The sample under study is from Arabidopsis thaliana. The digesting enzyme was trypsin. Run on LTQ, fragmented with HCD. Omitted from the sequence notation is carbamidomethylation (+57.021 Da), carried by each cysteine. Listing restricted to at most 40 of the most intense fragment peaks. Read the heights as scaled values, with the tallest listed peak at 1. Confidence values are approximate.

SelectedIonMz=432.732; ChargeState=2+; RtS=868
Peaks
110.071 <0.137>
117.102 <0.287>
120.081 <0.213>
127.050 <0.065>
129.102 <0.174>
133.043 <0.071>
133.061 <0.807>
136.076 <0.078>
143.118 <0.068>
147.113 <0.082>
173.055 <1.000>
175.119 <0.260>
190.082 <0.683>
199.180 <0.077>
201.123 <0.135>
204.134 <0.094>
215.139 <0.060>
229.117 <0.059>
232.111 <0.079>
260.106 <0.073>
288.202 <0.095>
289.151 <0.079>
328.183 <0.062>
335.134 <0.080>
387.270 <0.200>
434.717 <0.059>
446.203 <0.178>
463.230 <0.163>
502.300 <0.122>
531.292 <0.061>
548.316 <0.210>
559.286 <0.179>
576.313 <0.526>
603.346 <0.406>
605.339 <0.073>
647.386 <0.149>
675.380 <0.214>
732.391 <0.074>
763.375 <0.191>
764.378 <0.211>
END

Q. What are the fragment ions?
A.
y1: 133.061
y2: 190.082
y3: 289.151
b4: 463.230
b5: 576.313
b6: 675.380
y2-NH3: 173.055
b4-NH3: 446.203
b5-NH3: 559.286
a5: 548.316
a6: 647.386
GYN internal: 335.134
imm(Y): 136.076

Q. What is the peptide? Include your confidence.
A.
1. KGYNIVGN, 0.98

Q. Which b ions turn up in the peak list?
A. b4, b5 and b6.

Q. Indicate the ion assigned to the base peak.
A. The m/z 173.055 peak is y2-NH3, meaning the last 2 residues (GN), charge 1+ after loss of ammonia.

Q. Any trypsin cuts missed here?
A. Total missed: 1 (after K1).

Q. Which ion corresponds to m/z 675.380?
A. The peak at m/z 675.380 is assigned to b6, which represents the first 6 residues (KGYNIV), charge 1+.